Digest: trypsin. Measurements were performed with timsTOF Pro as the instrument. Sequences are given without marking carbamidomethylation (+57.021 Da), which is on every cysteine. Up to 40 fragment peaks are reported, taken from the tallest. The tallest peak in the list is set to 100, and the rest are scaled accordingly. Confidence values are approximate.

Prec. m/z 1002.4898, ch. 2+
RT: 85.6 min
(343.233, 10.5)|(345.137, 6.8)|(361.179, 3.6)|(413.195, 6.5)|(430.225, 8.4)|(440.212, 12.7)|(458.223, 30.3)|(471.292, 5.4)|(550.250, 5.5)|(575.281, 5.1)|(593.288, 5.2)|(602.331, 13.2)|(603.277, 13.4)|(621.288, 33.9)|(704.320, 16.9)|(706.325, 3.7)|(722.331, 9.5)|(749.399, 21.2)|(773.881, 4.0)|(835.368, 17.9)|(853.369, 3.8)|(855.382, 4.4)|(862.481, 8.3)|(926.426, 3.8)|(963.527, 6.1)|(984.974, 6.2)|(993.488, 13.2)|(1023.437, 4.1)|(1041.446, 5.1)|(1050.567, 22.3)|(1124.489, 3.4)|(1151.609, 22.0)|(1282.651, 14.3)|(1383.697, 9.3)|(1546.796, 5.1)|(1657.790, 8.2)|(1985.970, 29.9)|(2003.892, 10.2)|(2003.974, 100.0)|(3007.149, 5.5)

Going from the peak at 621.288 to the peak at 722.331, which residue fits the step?
Spacing 101.043 -> threonine (T), residue mass 101.048.

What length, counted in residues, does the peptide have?
Its length is 18 residues.

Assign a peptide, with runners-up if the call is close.
EASGLYTMTSTLFMQPVK, probability 99%

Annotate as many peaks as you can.
y3 343.233
y4 471.292
y5 602.331
y6 749.399
y7 862.481
y8 963.527
y9 1050.567
y10 1151.609
y11 1282.651
y12 1383.697
y13(2+) 773.881
b4 345.137
b5 458.223
b6 621.288
b7 722.331
b8 853.369
b10 1041.446
b5-18 440.212
b6-18 603.277
b7-18 704.320
b8-18 835.368
b10-18 1023.437
b11-18 1124.489
a5 430.225
a6 593.288
parent-18(2+) 993.488
parent 2003.974

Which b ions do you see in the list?
b4, b5, b6, b7, b8 and b10.

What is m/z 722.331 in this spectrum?
For m/z 722.331, the assignment is b7: the first 7 residues (EASGLYT), charge 1+.

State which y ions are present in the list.
y3, y4, y5, y6, y7, y8, y9, y10, y11, y12 and y13.

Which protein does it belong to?
Basal cell adhesion molecule isoform X1 (bcam, A0A6P6R5Z5, Carassius auratus), residues 204 to 221 (other genes whose proteins hold it: 3).